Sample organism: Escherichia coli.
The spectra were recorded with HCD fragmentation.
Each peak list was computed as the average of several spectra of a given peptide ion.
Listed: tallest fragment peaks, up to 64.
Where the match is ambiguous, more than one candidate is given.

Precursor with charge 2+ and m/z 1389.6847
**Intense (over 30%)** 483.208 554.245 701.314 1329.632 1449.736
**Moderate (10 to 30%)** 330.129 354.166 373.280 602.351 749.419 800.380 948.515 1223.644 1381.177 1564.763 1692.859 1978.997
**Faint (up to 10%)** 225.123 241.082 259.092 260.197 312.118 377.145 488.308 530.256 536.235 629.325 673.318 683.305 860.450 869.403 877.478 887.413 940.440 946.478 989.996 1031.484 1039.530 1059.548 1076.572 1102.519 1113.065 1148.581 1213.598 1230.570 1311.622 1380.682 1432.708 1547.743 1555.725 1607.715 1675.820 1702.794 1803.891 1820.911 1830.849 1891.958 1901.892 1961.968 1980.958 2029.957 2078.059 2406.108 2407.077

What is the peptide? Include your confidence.
Q(pyro)LEEAFVSAQKDPEFQAQFNDLLK, confident, 99%

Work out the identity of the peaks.
225.123 (b2); 241.082 (internal EE-H2O); 259.092 (internal EE); 260.197 (y2); 312.118 (internal EEA-H2O); 330.129 (internal EEA); 354.166 (b3); 373.280 (y3); 377.145 (internal FND); 483.208 (b4); 488.308 (y4); 536.235 (b5-H2O); 554.245 (b5); 602.351 (y5); 673.318 (a6); 683.305 (b6-H2O); 701.314 (b6); 749.419 (y6); 800.380 (b7); 860.450 (y7-NH3); 869.403 (b8-H2O); 877.478 (y7); 887.413 (b8); 940.440 (b9-H2O); 946.478 (y16++); 948.515 (y8); 989.996 (y17++); 1039.530 (y18++); 1059.548 (y9-NH3); 1076.572 (y9); 1113.065 (y19++); 1148.581 (y20++); 1223.644 (y10); 1311.622 (b12-H2O); 1329.632 (b12); 1380.682 (parent-H2O++); 1381.177 (parent-NH3++); 1432.708 (y12-NH3); 1449.736 (y12); 1547.743 (y13-NH3); 1555.725 (b14); 1564.763 (y13); 1675.820 (y14-NH3); 1692.859 (y14); 1702.794 (b15); 1803.891 (y15-NH3); 1820.911 (y15); 1830.849 (b16); 1891.958 (y16); 1901.892 (b17); 1961.968 (y17-NH3); 1978.997 (y17); 2029.957 (b18); 2078.059 (y18)

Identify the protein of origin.
Tryptophan synthase beta chain (trpB, P0A879), residues 27 to 50.